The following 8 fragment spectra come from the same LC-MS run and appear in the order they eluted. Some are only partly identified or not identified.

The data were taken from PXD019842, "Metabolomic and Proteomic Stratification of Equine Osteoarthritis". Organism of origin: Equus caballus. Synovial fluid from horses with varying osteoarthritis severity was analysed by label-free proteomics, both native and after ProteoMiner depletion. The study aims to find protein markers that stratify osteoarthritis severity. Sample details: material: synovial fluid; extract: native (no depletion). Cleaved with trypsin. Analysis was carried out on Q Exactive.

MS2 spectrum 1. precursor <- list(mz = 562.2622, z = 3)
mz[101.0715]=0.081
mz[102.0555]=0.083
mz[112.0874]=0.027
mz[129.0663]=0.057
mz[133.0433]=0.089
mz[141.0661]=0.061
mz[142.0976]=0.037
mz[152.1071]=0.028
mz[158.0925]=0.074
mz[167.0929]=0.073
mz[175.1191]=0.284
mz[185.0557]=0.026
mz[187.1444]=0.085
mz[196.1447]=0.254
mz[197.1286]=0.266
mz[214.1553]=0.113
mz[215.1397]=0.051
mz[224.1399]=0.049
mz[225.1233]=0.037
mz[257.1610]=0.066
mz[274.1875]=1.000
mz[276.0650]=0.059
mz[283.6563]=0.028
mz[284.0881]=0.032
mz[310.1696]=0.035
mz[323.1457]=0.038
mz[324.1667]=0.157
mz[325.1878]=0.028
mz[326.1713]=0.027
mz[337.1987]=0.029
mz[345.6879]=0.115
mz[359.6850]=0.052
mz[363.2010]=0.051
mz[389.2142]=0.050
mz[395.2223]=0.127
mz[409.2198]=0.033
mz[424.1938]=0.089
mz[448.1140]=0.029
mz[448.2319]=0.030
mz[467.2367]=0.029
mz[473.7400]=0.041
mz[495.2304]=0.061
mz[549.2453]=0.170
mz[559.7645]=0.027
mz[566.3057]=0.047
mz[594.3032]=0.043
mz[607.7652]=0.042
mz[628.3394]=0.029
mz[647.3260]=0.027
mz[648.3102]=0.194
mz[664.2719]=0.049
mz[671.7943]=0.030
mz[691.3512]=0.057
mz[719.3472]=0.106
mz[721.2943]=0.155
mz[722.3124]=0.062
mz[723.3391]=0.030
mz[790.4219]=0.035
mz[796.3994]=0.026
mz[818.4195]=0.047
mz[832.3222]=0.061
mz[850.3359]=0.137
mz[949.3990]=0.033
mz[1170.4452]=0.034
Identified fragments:
y1	175.1191
y2	274.1875
y3	389.2142
y4	549.2453
y5	664.2719
y6	721.2943
y7	850.3359
y8	949.3990
y10 2+	607.7652
y11 2+	671.7943
y12 2+	722.3124
y1-NH3	158.0925
y2-NH3	257.1610
y7-H2O	832.3222
b2-H2O	224.1399
b2-NH3	225.1233
b3-H2O	325.1878
b3-NH3	326.1713
b5-H2O	647.3260
b5-NH3	648.3102
b5-H2O 2+	324.1667
b6-NH3	719.3472
b6-H2O 2+	359.6850
b7-NH3	818.4195
b7-H2O 2+	409.2198
b8-H2O 2+	473.7400
b10-H2O 2+	559.7645
a1	101.0715
a2	214.1553
LT-CO internal	187.1444
LT-H2O internal	197.1286
LT internal	215.1397
DC(cam) internal	276.0650
QH(cam) internal	323.1457
TQH(cam) internal	424.1938
GDC(cam)D internal	448.1140
TQH(cam)A internal	495.2304
imm E	102.0555
imm R-NH3	112.0874
imm C(cam)	133.0433
Interpretation: QLTQH(cam)AVEGDC(cam)DVR
Confidence: 0.75
Alternatives: nothing close

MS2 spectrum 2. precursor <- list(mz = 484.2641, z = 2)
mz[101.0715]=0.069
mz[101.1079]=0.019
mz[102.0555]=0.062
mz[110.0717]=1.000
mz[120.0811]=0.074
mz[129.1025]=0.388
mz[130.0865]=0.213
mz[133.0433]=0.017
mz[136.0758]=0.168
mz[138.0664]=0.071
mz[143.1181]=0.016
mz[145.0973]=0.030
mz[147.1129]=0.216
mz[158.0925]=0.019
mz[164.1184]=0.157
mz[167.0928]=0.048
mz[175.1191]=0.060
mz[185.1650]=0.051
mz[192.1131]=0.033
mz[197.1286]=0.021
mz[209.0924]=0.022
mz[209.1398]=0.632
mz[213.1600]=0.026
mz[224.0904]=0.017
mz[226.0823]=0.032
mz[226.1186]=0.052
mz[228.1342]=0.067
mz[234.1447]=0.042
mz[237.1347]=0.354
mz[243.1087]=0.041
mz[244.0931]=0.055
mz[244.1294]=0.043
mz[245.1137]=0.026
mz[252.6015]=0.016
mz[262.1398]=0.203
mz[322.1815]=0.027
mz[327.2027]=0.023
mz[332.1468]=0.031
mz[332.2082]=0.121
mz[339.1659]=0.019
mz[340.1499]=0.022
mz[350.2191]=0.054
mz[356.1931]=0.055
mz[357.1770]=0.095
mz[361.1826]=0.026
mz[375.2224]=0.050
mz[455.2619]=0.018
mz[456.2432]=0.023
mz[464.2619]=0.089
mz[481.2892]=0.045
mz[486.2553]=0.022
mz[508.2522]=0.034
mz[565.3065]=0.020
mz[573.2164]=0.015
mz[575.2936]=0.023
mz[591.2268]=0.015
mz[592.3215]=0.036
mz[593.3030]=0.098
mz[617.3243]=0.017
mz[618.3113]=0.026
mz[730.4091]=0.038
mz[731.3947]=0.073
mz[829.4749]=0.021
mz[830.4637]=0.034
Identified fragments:
y1	147.1129
y2	262.1398
y3	375.2224
y5	618.3113
y6	731.3947
y7	830.4637
b2	237.1347
b3	350.2191
b4	464.2619
b5	593.3030
y1-H2O	129.1025
y1-NH3	130.0865
y2-H2O	244.1294
y2-NH3	245.1137
y4-H2O	486.2553
b3-H2O	332.2082
b5-H2O	575.2936
a2	209.1398
a5	565.3065
VL-CO internal	185.1650
VL internal	213.1600
LN internal	228.1342
NQ(deam) internal	244.0931
VLN internal	327.2027
LNQ(deam) internal	357.1770
VLNQ(deam) internal	456.2432
imm K	101.1079
imm H	110.0717
Interpretation: HVLNQ(deam)IDK
Confidence: 0.90
Alternatives: HVLN(deam)QIDK (0.10)
Chemical formula: C42H70N12O14
Order not fixed by the main ion series: none

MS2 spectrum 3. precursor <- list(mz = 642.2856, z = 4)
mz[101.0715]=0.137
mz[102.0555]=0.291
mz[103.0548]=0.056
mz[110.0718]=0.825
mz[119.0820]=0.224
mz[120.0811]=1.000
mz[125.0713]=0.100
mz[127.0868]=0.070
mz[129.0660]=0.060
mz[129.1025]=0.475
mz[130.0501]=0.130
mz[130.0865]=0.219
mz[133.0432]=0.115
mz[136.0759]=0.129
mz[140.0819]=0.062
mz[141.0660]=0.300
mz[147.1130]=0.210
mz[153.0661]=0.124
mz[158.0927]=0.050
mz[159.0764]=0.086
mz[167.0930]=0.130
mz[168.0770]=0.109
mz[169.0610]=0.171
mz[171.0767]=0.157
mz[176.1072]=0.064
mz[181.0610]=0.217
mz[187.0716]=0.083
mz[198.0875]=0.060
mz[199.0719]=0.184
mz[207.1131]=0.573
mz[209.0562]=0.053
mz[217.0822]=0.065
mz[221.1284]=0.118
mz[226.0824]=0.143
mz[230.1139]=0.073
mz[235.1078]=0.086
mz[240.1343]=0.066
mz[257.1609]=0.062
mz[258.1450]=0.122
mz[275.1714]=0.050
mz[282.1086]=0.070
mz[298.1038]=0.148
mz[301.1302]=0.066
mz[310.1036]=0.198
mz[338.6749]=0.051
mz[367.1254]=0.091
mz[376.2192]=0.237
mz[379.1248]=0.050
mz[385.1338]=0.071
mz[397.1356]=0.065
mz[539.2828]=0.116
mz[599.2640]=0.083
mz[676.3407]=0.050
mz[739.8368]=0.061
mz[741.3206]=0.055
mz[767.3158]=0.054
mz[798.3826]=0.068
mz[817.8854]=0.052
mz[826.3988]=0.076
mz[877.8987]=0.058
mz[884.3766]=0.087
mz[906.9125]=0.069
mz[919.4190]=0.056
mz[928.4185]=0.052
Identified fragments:
y1	147.1130
y2	275.1714
y3	376.2192
y4	539.2828
y5	676.3407
y5 2+	338.6749
y7	919.4190
y1-H2O	129.1025
y1-NH3	130.0865
y2-H2O	257.1609
y2-NH3	258.1450
a1	101.0715
imm E	102.0555
imm H	110.0718
imm F	120.0811
imm C(cam)	133.0432
imm Y	136.0759
Interpretation: QQGTTFTC(cam)GVMHEAVENHYTQK
Confidence: 0.90
Alternatives: nothing close
Chemical formula: C108H164N32O37S2
Order not fixed by the main ion series: Q1-V15, E16-N17

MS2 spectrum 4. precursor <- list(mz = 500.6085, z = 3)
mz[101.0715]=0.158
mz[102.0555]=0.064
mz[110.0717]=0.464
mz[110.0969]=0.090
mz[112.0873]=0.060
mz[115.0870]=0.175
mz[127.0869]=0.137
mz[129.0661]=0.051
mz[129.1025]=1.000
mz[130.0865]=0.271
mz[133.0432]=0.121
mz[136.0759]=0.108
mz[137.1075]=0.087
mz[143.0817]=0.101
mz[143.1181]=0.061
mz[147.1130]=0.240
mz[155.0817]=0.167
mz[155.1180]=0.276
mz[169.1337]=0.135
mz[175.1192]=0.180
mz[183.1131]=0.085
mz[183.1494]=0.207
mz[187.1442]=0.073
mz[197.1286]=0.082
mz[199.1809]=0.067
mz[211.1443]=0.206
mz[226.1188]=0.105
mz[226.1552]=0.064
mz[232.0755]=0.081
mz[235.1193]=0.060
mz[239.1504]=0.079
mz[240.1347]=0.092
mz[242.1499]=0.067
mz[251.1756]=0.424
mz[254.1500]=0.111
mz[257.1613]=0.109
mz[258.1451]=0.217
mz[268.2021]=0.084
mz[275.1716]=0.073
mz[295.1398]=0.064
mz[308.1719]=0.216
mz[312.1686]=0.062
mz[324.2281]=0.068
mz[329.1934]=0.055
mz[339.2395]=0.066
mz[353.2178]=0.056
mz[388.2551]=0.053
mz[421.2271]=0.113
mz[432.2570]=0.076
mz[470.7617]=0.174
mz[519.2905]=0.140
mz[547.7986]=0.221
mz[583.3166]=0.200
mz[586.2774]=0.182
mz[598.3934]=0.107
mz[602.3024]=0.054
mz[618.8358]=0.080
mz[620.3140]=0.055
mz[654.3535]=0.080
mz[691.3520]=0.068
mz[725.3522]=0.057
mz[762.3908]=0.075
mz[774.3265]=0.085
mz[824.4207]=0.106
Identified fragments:
y1	147.1130
y2	275.1716
y3	388.2551
y4 2+	251.1756
y5	598.3934
b2	268.2021
b3	339.2395
b6	774.3265
y1-H2O	129.1025
y1-NH3	130.0865
y2-H2O	257.1613
y2-NH3	258.1451
imm Q	101.0715
imm C(cam)	133.0432
Interpretation: (+26)-LKAC(cam)C(cam)DKPLLQK
Confidence: 0.85
Alternatives: nothing close
Order not fixed by the main ion series: L1-K2, C4-D6

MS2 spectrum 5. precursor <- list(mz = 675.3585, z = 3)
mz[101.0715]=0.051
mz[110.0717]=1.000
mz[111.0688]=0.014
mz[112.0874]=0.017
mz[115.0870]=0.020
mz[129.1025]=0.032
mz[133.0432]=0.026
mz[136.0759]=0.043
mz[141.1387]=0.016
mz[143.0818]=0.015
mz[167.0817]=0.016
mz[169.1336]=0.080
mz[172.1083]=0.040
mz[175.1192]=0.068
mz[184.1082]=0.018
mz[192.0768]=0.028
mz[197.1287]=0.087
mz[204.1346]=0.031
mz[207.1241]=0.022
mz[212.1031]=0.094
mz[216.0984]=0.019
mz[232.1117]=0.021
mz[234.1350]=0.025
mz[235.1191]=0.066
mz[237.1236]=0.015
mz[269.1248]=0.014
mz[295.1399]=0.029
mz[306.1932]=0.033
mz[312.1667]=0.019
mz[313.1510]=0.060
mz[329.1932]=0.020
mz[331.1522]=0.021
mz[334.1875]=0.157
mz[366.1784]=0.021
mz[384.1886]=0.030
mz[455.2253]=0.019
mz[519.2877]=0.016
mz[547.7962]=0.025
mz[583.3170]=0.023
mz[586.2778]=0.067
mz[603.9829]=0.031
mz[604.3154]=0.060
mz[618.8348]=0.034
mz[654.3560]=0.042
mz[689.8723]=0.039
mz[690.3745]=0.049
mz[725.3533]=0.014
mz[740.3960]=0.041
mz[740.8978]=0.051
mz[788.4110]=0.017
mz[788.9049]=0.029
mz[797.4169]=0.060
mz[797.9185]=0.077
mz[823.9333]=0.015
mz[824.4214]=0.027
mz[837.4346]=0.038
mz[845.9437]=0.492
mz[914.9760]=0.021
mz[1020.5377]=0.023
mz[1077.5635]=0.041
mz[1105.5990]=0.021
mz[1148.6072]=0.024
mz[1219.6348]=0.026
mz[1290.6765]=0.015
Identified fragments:
y1	175.1192
y3	329.1932
y5	586.2778
y9 2+	519.2877
y10 2+	547.7962
y11 2+	583.3170
y12 2+	618.8348
y13 2+	654.3560
y14 2+	689.8723
y15 2+	740.3960
y16 2+	797.4169
y17 2+	845.9437
b2	197.1287
b3	334.1875
b8	788.4110
y3-NH3	312.1667
y6-NH3	725.3533
y7-NH3	824.4214
y9-NH3	1020.5377
y10-NH3	1077.5635
y11-NH3	1148.6072
y12-NH3	1219.6348
y13-NH3	1290.6765
y16-NH3 2+	788.9049
y17-NH3 2+	837.4346
a2	169.1336
a3	306.1932
AA-CO internal	115.0870
AA internal	143.0818
PN-CO internal	184.1082
HP-CO internal	207.1241
PN internal	212.1031
NT internal	216.0984
HP internal	235.1191
PNT-H2O internal	295.1399
PNT internal	313.1510
PNTA internal	384.1886
PNTAA internal	455.2253
imm H	110.0717
imm R-NH3	112.0874
imm C(cam)	133.0432
y14 2+ isotope	690.3745
y15 2+ isotope	740.8978
y16 2+ isotope	797.9185
Interpretation: (+26)-VAHPNTAAAAGPVVRPC(cam)PGR
Confidence: 0.85
Alternatives: nothing close
Order not fixed by the main ion series: V1-A2, P12-R15, P16-C17, P18-G19

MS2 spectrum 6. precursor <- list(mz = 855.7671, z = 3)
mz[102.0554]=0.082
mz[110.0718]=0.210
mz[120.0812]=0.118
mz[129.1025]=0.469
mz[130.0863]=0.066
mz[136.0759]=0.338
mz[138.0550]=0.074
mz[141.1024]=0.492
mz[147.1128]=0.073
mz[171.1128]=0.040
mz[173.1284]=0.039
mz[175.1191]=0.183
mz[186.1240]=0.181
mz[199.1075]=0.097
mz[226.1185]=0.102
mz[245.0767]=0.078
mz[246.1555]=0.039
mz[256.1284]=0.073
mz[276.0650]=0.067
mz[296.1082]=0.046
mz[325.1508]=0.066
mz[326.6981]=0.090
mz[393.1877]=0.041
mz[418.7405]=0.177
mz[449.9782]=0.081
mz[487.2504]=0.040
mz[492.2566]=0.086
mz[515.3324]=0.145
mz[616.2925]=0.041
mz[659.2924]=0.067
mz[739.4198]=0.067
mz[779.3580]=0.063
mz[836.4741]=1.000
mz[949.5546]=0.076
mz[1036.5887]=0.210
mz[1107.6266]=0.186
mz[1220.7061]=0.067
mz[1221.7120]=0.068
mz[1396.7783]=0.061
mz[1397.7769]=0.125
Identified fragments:
y1	175.1191
y2	246.1555
y5	515.3324
y6 2+	326.6981
y7	739.4198
y8	836.4741
y8 2+	418.7405
y9	949.5546
y10	1036.5887
y11	1107.6266
y12	1220.7061
b1	186.1240
b4	487.2504
b5	616.2925
b6	779.3580
b2-NH3	256.1284
AV internal	171.1128
DE internal	245.0767
DC(cam) internal	276.0650
PSHA internal	393.1877
PSHAV internal	492.2566
imm E	102.0554
imm H	110.0718
imm Y	136.0759
y12 isotope	1221.7120
Interpretation: (cam)-KSVDEYKDC(cam)YLASIPSHAVVAR
Confidence: 0.60
Alternatives: K(cam)SVDEYKDC(cam)YLASIPSHAVVAR (0.10); KSVD(cam)EYKDC(cam)YLASIPSHAVVAR (0.05)

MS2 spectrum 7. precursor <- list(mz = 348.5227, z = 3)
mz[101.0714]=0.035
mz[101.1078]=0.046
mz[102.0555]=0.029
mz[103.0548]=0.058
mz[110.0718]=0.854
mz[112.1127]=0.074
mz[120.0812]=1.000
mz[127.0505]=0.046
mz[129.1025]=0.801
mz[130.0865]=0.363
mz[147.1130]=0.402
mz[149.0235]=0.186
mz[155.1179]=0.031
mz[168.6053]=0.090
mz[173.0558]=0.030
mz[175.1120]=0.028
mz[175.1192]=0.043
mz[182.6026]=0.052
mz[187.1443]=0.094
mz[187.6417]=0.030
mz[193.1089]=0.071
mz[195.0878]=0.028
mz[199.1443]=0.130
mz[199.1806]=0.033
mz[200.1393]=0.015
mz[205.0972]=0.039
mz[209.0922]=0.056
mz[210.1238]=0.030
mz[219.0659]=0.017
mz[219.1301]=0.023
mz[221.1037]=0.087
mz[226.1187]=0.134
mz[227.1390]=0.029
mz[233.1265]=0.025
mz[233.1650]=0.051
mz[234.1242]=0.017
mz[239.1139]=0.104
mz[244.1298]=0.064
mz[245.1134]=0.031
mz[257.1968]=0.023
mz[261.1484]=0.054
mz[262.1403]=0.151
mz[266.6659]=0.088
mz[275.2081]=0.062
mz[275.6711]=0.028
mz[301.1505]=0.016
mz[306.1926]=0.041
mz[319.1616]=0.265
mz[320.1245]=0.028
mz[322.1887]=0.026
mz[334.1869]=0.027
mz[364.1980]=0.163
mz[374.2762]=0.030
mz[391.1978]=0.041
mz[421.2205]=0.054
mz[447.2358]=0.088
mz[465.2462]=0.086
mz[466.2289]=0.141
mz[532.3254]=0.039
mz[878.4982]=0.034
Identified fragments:
y1	147.1130
y2	262.1403
y3	319.1616
y4	466.2289
b2	227.1390
b3	364.1980
b3 2+	182.6026
b4	465.2462
b4 2+	233.1265
y1-H2O	129.1025
y1-NH3	130.0865
y2-H2O	244.1298
y2-NH3	245.1134
y3-H2O	301.1505
b4-H2O	447.2358
a2	199.1443
GD internal	173.0558
FG internal	205.0972
HT-H2O internal	221.1037
HT internal	239.1139
FGD internal	320.1245
imm K	101.1078
imm H	110.0718
imm F	120.0812
Interpretation: (+26)-SLHTLFGDK
Confidence: 0.85
Alternatives: nothing close
Order not fixed by the main ion series: S1-L2

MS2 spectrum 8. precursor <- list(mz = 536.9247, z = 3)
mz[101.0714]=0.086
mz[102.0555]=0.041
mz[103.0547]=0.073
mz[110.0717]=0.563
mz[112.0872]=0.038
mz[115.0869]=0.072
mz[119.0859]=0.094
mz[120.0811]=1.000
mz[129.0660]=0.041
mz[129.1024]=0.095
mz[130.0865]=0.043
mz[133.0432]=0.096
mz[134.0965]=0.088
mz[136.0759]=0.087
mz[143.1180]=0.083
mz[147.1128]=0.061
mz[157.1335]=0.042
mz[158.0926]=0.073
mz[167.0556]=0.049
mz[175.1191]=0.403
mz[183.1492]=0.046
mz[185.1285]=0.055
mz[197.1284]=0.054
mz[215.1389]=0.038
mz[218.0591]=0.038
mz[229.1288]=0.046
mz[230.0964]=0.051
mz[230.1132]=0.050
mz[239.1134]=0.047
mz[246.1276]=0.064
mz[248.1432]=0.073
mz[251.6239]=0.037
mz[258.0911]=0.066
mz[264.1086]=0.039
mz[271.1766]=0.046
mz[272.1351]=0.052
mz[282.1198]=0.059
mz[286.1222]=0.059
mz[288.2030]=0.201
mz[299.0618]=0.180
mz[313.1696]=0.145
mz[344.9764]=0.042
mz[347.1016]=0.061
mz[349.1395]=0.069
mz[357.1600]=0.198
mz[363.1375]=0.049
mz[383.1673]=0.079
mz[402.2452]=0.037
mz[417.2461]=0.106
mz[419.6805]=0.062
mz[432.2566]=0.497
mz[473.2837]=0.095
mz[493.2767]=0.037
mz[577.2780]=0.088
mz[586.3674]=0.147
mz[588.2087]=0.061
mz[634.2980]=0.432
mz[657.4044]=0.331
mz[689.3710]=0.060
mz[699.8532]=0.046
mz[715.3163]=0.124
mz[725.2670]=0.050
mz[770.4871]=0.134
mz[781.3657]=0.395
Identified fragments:
y1	175.1191
y2	288.2030
y3	417.2461
y4	577.2780
y5	634.2980
y6	781.3657
b3	282.1198
b4	383.1673
b7	715.3163
y1-NH3	158.0926
y2-NH3	271.1766
b3-H2O	264.1086
GC(cam) internal	218.0591
HT internal	239.1134
GC(cam)E internal	347.1016
imm Q	101.0714
imm E	102.0555
imm H	110.0717
imm R-NH3	112.0872
imm F	120.0811
imm C(cam)	133.0432
Interpretation: GSHTFQGLFGC(cam)ELR
Confidence: 0.99
Alternatives: nothing close
Chemical formula: C70H105N21O21S
Order not fixed by the main ion series: G1-H3, F5-G7